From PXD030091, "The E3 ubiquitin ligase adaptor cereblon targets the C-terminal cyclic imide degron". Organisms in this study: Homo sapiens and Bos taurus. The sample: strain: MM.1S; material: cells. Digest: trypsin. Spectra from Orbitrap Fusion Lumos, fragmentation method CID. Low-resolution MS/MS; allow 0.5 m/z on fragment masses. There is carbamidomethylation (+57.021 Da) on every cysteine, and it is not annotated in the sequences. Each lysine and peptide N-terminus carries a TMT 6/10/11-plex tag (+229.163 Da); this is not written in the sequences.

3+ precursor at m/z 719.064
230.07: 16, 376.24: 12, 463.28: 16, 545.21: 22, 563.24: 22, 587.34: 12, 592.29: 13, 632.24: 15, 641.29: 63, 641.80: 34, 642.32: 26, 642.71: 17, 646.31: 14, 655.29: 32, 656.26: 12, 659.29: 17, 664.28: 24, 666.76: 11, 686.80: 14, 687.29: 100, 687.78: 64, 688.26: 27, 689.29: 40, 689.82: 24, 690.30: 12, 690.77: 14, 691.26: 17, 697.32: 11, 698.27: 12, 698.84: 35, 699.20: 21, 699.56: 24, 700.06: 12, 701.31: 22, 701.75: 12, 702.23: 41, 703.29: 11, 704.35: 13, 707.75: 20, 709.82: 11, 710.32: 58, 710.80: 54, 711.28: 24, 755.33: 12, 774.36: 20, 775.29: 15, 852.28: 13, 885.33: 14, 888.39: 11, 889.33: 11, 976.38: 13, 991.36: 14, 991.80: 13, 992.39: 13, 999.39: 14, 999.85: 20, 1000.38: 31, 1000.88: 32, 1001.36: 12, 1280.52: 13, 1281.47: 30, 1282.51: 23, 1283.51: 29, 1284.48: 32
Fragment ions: y9^2 at 691.26, y10^2 +E at 755.33, y12^2 +ME at 885.33, b3 +RME at 646.31, b9^2 at 698.84, b12^2 +VQK at 991.36, b9-18^2 at 689.82, b5 or y5 at 888.39
Hits: {"RMEELHNQEVQKR": "good"}
PTMs: only the fixed ones
Cleavages seen: 5 of 12
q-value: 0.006
Order taken from the database: M2-E3, L5-E9, V10-K12